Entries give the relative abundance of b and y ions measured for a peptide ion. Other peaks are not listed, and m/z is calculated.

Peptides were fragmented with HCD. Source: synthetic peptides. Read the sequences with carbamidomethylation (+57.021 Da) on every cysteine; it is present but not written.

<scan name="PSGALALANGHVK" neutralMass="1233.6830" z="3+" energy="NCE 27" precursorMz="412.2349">
<productMz>497.272 625.342 554.305 426.235 738.426 313.151 440.262 147.113 610.356 569.322 369.716 809.463 246.181 495.262 185.092 383.240 242.114</productMz>
<abundance>100 97 60 37 29 25 21 20 19 10 10 8 7 6 5 5 5</abundance>
<annotation>"b6" "y6" "y5" "b5" "y7" "b4" "y4" "y1" "b7" "y12++" "y7++" "y8" "y2" "b11++" "b2" "y3" "b3"</annotation>
</scan>

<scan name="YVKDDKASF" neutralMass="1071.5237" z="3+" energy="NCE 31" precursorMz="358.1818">
<productMz>166.086 682.304 405.703 253.118 810.399 567.277 452.250 455.237 263.139</productMz>
<abundance>100 61 46 32 28 20 16 8 7</abundance>
<annotation>"y1" "y6" "y7++" "y2" "y7" "y5" "y4" "y8++" "b2"</annotation>
</scan>

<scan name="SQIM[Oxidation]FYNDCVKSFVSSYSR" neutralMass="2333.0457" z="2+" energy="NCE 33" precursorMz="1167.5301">
<productMz>216.098 932.447 1060.542 599.278 1548.711 1319.641 1434.668 329.182 929.925 175.119 1711.774 698.347 717.838 476.217 845.415</productMz>
<abundance>100 79 59 53 45 43 36 29 27 25 21 19 16 15 15</abundance>
<annotation>"b2" "y8" "y9" "y5" "y13" "y11" "y12" "b3" "y15++" "y1" "y14" "y6" "y12++" "b4" "y7"</annotation>
</scan>

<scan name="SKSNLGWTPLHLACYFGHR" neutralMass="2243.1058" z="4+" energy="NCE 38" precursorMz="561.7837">
<productMz>910.399 1023.483 369.199 175.119 580.775 516.268 685.843 839.362 1160.542 216.134 679.331 417.209 587.315 312.178 736.367 637.317 530.293 773.394 1370.679 258.638</productMz>
<abundance>100 71 69 59 58 47 37 35 25 24 22 21 15 12 12 11 6 5 4 4</abundance>
<annotation>"y7" "y8" "y3" "y1" "y9++" "y4" "y11++" "y6" "y9" "b2" "y5" "b4" "b6" "y2" "y12++" "y10++" "b5" "b7" "y11" "y4++"</annotation>
</scan>

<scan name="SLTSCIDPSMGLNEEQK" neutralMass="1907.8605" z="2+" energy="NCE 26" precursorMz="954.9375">
<productMz>1132.530 1247.557 817.405 777.345 1360.641 647.299 854.879 201.123 549.234 302.171 662.318 404.214</productMz>
<abundance>100 64 23 19 15 13 8 7 7 7 7 6</abundance>
<annotation>"y10" "y11" "y7" "b7" "y12" "y5" "y15++" "b2" "b5" "b3" "b6" "y3"</annotation>
</scan>